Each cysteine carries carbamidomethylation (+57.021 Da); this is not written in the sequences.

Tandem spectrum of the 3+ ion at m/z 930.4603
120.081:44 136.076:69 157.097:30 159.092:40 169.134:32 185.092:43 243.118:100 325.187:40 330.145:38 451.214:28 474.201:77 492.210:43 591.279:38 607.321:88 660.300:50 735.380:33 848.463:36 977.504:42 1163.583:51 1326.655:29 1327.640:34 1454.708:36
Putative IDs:
* [+26.0157]-ASYSGVSLFSNPVQYWEIQPSTFR (confidence 0.40)
* anything else (confidence 0.60)
Marked peaks:
120.081 44 imm. F
136.076 69 imm. Y
157.097 30 a2
159.092 40 imm. W
169.134 32 unknown
185.092 43 b2
243.118 100 unknown
325.187 40 internal PVQ
330.145 38 b3-H2O
451.214 28 unknown
474.201 77 b5-H2O
492.210 43 b5
591.279 38 b6
607.321 88 y5
660.300 50 b7-H2O
735.380 33 y6
848.463 36 y7
977.504 42 y8
1163.583 51 y9
1326.655 29 y10
1327.640 34 unknown
1454.708 36 y11

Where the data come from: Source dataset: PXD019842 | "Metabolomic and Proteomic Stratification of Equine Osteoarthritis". The sample is from Equus caballus. Enzymatic digestion was performed using trypsin. Spectrometer: Q Exactive.